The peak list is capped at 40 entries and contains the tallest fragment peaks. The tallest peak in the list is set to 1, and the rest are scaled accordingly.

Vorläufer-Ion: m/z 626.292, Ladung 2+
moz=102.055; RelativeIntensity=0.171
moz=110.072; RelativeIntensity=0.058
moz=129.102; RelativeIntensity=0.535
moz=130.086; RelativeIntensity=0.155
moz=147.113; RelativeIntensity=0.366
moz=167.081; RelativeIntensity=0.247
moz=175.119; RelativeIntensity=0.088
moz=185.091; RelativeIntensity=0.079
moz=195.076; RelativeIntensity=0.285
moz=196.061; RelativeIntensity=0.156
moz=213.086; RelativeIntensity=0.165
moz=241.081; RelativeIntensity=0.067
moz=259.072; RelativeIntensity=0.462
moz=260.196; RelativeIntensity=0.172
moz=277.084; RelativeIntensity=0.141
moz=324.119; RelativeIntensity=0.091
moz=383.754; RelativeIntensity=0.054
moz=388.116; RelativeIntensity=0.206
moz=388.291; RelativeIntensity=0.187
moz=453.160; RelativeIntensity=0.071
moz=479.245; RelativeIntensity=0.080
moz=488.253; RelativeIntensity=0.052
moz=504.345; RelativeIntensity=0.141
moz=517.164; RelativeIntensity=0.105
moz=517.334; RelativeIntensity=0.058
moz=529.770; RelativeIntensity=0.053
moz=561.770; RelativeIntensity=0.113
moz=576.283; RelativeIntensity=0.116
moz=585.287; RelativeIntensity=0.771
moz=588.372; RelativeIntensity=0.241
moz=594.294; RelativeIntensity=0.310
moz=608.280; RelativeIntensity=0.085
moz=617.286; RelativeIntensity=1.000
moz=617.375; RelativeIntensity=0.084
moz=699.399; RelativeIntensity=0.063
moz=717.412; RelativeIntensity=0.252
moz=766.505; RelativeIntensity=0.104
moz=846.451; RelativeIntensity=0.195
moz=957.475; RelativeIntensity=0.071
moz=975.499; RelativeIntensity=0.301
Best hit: EM[Oxidation]EEEAEKLK (prob. 99%)
Chemical formula: C51H86N12O22S
Share of listed intensity explained: 68%
Bond coverage: 9 of 9
Measured neutral mass: 1250.569 Da
Matched peaks: 102.06 -> a1; 129.10 -> y1-H2O; 130.09 -> y1-NH3; 147.11 -> y1; 213.09 -> b2-CH4SO; 259.07 -> b2-H2O; 260.20 -> y2; 277.08 -> b2; 388.12 -> b3-H2O; 388.29 -> y3; 479.25 -> y8-H2O 2+; 488.25 -> y8 2+; 517.16 -> b4-H2O; 517.33 -> y4; 529.77 -> y9-CH4SO 2+; 561.77 -> y9 2+; 588.37 -> y5; 594.29 -> prec-CH4SO 2+; 617.29 -> prec-H2O 2+; 699.40 -> y6-H2O; 717.41 -> y6; 846.45 -> y7; 975.50 -> y8

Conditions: The sample analysed here came from Homo sapiens. Experimental condition: method: label-free. Enzyme: trypsin. MS2 fragmentation method: HCD.